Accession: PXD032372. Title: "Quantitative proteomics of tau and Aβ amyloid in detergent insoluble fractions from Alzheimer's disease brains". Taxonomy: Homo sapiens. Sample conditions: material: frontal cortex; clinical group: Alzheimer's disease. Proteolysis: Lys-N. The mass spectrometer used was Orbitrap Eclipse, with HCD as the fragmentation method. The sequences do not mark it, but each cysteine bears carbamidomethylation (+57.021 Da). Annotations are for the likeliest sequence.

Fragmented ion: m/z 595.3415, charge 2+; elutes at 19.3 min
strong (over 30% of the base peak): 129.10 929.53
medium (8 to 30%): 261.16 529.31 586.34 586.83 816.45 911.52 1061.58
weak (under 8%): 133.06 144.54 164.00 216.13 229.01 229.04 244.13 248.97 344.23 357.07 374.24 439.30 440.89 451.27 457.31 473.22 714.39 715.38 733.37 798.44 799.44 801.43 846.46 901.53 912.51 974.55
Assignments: y(1) +N 133.06 | y(2) +K 261.16 | y(3) +I 374.24 | y(6) +ETE 733.37 | y(7) +I 846.46 | y(8) +K 974.55 | y(9) +S 1061.58 | b(2) +KS 216.13 | b(3) +K 344.23 | b(4) +I 457.31 | b(7) +ETE 816.45 | b(8) +I 929.53 | b(9)++ +K 529.31 | y(2)-NH3 244.13 | b(4)-H2O 439.30 | b(7)-H2O 798.44 | b(8)-H2O 911.52 | b(8)-NH3 912.51 | a(8) 901.53 | precursor-H2O++ 586.34 | precursor-NH3++ 586.83 | b(7)-H2O 13C 799.44
Candidate peptides:
#1 KSKIETEIKN: 0.99
Modified residues: none | Share of listed intensity explained: 59% | Protein match: Calcyclin-binding protein (CACYBP, Q9HB71) | Protein positions: 33-42 | Taxon: Homo sapiens | Neutral mass: 1188.668 Da | Order not fixed by the main ion series: E5-E7